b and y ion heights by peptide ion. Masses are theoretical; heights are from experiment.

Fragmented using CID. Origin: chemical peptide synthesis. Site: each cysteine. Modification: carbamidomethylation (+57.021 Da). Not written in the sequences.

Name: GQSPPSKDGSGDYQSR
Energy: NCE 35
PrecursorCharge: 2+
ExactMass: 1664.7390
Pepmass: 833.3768
mz: [553.273,554.257,648.794,697.321,725.321,740.837,797.379,812.353,869.375,984.402,1112.497,1113.481,1199.529,1296.582,1393.634,1480.666]
ab: [21,5,8,100,3,26,10,2,26,18,3,11,3,8,6,1]
ion: ["y4","b6","y12²⁺","y13²⁺","y6","y14²⁺","b8","y7","y8","y9","y10","b12","y11","y12","y13","y14"]

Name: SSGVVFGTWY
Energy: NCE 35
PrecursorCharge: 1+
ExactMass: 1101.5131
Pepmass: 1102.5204
mz: [368.160,430.230,577.298,634.320,673.298,735.367,772.366,871.435,921.446,928.456]
ab: [5,3,10,7,46,26,16,3,100,5]
ion: ["y2","b5","b6","b7","y5","b8","y6","y7","b9","y8"]

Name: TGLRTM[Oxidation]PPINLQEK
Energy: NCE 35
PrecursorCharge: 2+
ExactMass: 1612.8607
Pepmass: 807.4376
mz: [272.160,276.155,387.202,404.214,421.243,428.262,435.729,492.271,517.298,529.309,543.287,549.292,593.810,605.834,631.341,669.864,671.861,676.345,728.403,734.385,744.425,773.397,841.478,870.450,938.531,983.534,1085.566,1097.577,1186.614,1210.661,1338.720,1342.715,1467.762]
ab: [1,13,15,17,2,10,4,4,32,6,4,19,2,43,39,40,12,100,10,39,26,12,11,2,74,52,5,35,7,43,37,2,29]
ion: ["b3","y2","b7²⁺","y3","y7²⁺","b4","b8²⁺","b9²⁺","y4","b5","y9²⁺","b10²⁺","y10²⁺","b11²⁺","y5","b12²⁺","y11²⁺","b6","y12²⁺","b13²⁺","y6","b7","y7","b8","y8","b9","y9","b10","y10","b11","b12","y11","b13"]

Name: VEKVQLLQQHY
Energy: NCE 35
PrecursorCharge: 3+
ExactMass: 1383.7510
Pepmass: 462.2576
mz: [182.081,229.118,319.140,344.674,349.216,357.213,401.216,405.758,447.199,456.282,575.257,578.827,584.340,602.346,643.349,688.341,697.424,801.425,810.508]
ab: [16,6,2,2,6,1,5,8,4,5,15,22,2,87,100,6,9,2,2]
ion: ["y1","b2","y2","y5²⁺","b6²⁺","b3","y6²⁺","b7²⁺","y3","b4","y4","y9²⁺","b5","b10²⁺","y10²⁺","y5","b6","y6","b7"]

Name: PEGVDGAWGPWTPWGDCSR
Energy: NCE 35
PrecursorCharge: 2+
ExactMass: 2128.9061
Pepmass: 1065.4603
mz: [383.193,422.182,498.219,537.209,555.241,594.230,626.278,752.825,780.309,812.357,816.854,869.379,877.362,952.413,966.432,978.410,1016.934,1152.511,1164.489,1253.559,1261.542,1318.563,1504.643,1536.691,1575.680,1632.701,1708.739,1747.728]
ab: [5,11,23,5,2,10,6,2,4,11,2,8,100,6,1,27,1,7,4,19,42,70,28,3,3,23,4,6]
ion: ["b4","y3","b5","y4","b6","y5","b7","y12²⁺","y6","b8","y14²⁺","b9","y7","y17²⁺","b10","y8","y18²⁺","b11","y9","b12","y10","y11","y12","b14","y13","y14","b16","y15"]

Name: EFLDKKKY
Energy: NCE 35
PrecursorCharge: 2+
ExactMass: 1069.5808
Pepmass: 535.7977
mz: [182.081,277.118,283.687,310.176,397.742,438.271,445.261,471.276,505.229,566.366,633.324,681.393,761.419,794.477,889.514]
ab: [11,7,2,14,6,8,100,20,5,23,1,11,12,15,11]
ion: ["y1","b2","y4²⁺","y2","y6²⁺","y3","b7²⁺","y7²⁺","b4","y4","b5","y5","b6","y6","b7"]

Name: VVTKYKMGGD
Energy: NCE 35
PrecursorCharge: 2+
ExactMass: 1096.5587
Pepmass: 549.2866
mz: [199.144,248.088,300.192,379.128,399.694,425.746,428.287,450.218,454.257,482.768,499.752,507.223,591.350,670.286,719.445,798.381,850.486,899.429,998.498]
ab: [9,3,6,6,4,1,4,100,6,7,30,15,6,71,4,18,5,75,1]
ion: ["b2","y3","b3","y4","y7²⁺","b7²⁺","b4","y8²⁺","b8²⁺","b9²⁺","y9²⁺","y5","b5","y6","b6","y7","b7","y8","y9"]

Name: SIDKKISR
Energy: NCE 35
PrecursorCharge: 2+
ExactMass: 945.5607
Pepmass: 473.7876
mz: [175.119,201.123,252.169,262.151,316.150,373.730,375.235,430.272,444.245,503.330,572.340,631.425,685.424,746.452,772.456]
ab: [10,17,1,16,58,89,54,14,11,100,11,43,7,69,5]
ion: ["y1","b2","y4²⁺","y2","b3","y6²⁺","y3","y7²⁺","b4","y4","b5","y5","b6","y6","b7"]

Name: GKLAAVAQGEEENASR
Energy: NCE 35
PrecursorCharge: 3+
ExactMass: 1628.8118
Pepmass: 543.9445
mz: [175.119,185.626,186.124,262.151,270.679,288.640,299.208,306.197,333.188,353.162,370.245,398.737,417.683,441.282,446.194,447.231,463.259,510.223,527.780,540.350,576.274,592.301,595.276,611.388,630.794,649.323,666.313,684.841,705.316,722.855,728.357,739.446,796.468,834.359,891.380,925.510,1019.439,1054.553,1183.595]
ab: [7,5,14,35,4,4,10,7,33,16,51,16,9,51,47,60,63,59,64,13,69,29,61,42,52,24,11,23,91,17,18,35,11,13,100,19,6,4,2]
ion: ["y1","b4²⁺","b2","y2","b6²⁺","y5²⁺","b3","b7²⁺","y3","y6²⁺","b4","b9²⁺","y7²⁺","b5","y8²⁺","y4","b10²⁺","y9²⁺","b11²⁺","b6","y5","b12²⁺","y11²⁺","b7","y12²⁺","b13²⁺","y13²⁺","b14²⁺","y6","y14²⁺","b15²⁺","b8","b9","y7","y8","b10","y9","b11","b12"]

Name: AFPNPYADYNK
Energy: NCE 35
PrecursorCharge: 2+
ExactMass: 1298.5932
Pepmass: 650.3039
mz: [541.251,870.399,1081.495]
ab: [100,7,7]
ion: ["y9²⁺","y7","y9"]